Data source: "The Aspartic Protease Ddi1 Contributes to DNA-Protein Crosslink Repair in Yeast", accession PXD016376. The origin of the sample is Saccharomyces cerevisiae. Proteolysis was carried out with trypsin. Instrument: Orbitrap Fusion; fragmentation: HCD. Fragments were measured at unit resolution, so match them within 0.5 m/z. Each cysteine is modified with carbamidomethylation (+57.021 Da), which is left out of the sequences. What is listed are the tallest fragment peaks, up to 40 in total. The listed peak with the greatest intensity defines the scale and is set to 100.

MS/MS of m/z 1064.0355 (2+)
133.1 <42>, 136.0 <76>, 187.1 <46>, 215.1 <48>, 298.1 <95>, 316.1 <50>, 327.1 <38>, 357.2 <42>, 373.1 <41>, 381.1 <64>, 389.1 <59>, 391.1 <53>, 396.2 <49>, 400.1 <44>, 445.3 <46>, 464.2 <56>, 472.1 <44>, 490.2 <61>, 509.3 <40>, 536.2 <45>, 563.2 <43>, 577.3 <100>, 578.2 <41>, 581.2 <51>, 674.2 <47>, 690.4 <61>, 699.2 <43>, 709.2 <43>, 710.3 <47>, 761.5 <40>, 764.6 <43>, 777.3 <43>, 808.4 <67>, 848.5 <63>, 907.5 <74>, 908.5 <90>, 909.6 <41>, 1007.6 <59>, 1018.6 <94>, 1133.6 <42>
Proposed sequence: YGCTVQVVSDGLSAISTLEK
Match probability: 99%
Other contenders: n/a
Chemical formula: C91H151N23O33S
Calculated mass: 2126.0565 Da
Precursor mass error: -0.0 ppm
Matched intensity: 42%
Cleavages seen: 13 of 19
Source protein: Transcription factor SKN7 (SKN7, P38889)
Position in protein: 399-418
Species: Saccharomyces cerevisiae
Precursor neutral mass: 2126.056 Da
Peak identities:
381.1 b3
389.1 y3
464.2 b4-H2O
490.2 y4
577.3 y5
578.2 y5 13C
581.2 b5
690.4 y6
709.2 b6
761.5 y7
808.4 b7
848.5 y8
907.5 b8
1018.6 y10
1133.6 y11